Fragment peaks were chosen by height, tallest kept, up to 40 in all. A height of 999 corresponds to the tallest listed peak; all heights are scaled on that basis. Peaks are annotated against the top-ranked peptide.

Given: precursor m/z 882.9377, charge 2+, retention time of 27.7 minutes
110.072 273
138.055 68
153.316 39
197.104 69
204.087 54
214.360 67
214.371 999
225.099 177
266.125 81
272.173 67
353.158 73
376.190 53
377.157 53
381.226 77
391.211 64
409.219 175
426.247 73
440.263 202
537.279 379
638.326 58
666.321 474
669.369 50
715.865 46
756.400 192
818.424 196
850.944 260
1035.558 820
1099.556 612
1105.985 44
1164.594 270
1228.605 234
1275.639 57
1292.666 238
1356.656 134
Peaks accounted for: 110.072 imm. H, 197.104 SH-CO internal, 225.099 SH internal, 266.125 HQ internal, 272.173 y2, 353.158 SHQ internal, 381.226 a4, 391.211 b4-H2O, 409.219 b4, 440.263 y4, 537.279 b5, 638.326 a6, 666.321 b6, 669.369 y6, 756.400 y7, 850.944 precursor-CH4SO++, 1035.558 y10-CH4SO, 1099.556 y10, 1228.605 y11, 1292.666 y12-CH4SO, 1356.656 y12
Sequence: ALSHQEPM(ox)VSTQPAPR
Confidence: 0.90
Modified residues: oxidation on M8; Formula: C74H121N23O25S; Calculated monoisotopic mass: 1763.8625 Da; Share of listed intensity explained: 70%; Bond coverage: 7 of 15; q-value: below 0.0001; Source protein: RAS protein activator like-3 (RASAL3, Q86YV0); Taxon: Homo sapiens

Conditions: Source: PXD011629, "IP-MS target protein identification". The sample: material: SDS-PAGE gel band of immunoprecipitate; treatment: immunoprecipitation with monoclonal antibody; extract: antibody pull-down, in-gel digest. Protease used: trypsin. Fragmentation was done with HCD.